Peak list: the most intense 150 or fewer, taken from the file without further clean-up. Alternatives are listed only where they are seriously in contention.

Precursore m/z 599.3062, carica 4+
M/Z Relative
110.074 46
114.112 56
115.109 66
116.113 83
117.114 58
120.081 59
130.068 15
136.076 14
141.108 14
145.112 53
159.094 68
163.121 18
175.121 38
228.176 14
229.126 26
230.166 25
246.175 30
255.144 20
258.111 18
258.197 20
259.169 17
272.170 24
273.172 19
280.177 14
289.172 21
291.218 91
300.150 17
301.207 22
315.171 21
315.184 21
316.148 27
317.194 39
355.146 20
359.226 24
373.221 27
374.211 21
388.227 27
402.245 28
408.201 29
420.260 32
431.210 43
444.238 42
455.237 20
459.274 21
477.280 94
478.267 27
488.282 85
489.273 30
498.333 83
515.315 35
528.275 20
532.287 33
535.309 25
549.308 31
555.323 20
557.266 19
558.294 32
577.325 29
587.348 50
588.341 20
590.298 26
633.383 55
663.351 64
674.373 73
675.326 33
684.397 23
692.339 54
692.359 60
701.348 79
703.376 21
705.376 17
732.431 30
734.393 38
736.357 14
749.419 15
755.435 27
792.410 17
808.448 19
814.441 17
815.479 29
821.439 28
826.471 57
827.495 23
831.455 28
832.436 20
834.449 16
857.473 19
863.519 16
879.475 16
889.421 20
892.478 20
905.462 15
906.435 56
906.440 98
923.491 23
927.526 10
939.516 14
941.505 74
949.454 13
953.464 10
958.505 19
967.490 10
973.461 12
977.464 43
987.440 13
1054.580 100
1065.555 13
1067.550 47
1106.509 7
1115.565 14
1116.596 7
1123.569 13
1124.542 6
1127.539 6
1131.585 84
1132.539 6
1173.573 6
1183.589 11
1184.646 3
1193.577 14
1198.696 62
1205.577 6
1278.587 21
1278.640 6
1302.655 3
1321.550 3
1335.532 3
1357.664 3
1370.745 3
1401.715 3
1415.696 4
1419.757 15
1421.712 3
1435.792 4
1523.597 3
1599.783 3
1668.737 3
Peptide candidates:
1. (+144.10)-TK(+144.10)DVM(+15.99)HDFWVPAWGEK(+144.10) (confidence 0.98)
Mods: an iTRAQ 4-plex tag on the N-terminus, an iTRAQ 4-plex tag on K2, oxidation on M5 and an iTRAQ 4-plex tag on K16
Theoretical neutral mass: 2393.2204 Da
Precursor error: -10.3 ppm
Bonds covered: 10 of 15
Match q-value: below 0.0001
What each peak is: H immonium (110.074), tag reporter (114.112), tag reporter (115.109), tag reporter (116.113), tag reporter (117.114), F immonium (120.081), W immonium (159.094), y1 (291.218), b3^2+ (317.194), y2-H2O (402.245), y2 (420.260), y3-H2O (459.274), y3 (477.280), b3 (633.383), y4 (663.351), y5 (734.393), y6 (831.455), b5 (879.475), y8 (1116.596), b7 (1131.585), b8 (1278.640)

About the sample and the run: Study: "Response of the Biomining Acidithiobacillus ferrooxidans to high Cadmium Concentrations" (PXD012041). Derived from Acidithiobacillus ferrooxidans ATCC 53993. The sample: strain: ATCC 53993; material: cells; itraq mix: control (114), adapted to 100 mM CdSO4 (115), 60 min shock in 75 mM CdSO4 (116). Digestion of the proteins employed trypsin. Tandem mass spectra were obtained on TripleTOF 5600.